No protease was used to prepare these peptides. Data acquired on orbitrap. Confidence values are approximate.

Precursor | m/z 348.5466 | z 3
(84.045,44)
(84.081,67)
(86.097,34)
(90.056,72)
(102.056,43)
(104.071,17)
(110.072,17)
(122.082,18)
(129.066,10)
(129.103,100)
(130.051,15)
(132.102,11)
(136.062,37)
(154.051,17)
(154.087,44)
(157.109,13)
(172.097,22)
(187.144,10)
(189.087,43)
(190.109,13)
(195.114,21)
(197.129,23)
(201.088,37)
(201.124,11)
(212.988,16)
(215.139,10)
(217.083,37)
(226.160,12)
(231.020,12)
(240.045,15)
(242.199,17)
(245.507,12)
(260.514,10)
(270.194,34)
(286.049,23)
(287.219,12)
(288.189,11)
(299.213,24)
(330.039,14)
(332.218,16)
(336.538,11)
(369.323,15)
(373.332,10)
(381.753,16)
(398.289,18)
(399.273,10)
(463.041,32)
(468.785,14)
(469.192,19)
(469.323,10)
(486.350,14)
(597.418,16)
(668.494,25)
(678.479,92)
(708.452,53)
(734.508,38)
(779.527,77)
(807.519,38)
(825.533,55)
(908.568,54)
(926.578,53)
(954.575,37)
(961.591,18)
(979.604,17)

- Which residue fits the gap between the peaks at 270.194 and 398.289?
  Observed 128.095, residue mass 128.095, matched to lysine (K).

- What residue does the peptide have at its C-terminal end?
  A, that is, alanine.

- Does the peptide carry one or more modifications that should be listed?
  No reportable modification.

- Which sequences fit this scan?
  RLKAKVEEA (confident, 99%)

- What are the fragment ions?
  m/z 90.056: y1
m/z 270.194: b2
m/z 398.289: b3
m/z 469.323: b4
m/z 597.418: b5
m/z 299.213: b5^2
m/z 825.533: b7
m/z 954.575: b8
m/z 201.088: y2-18
m/z 226.160: b4-18^2
m/z 678.479: b6-18
m/z 807.519: b7-18
m/z 468.785: b8-18^2
m/z 242.199: a2
m/z 926.578: a8
m/z 84.045: immonium E-18
m/z 84.081: immonium K-17
m/z 86.097: immonium L/I
m/z 102.056: immonium E

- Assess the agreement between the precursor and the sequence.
  The mass error is +4.3 ppm, as the calculated m/z is 348.5451.

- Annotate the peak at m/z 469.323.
  m/z 469.323: b4, the first 4 residues (RLKA), charge 1+.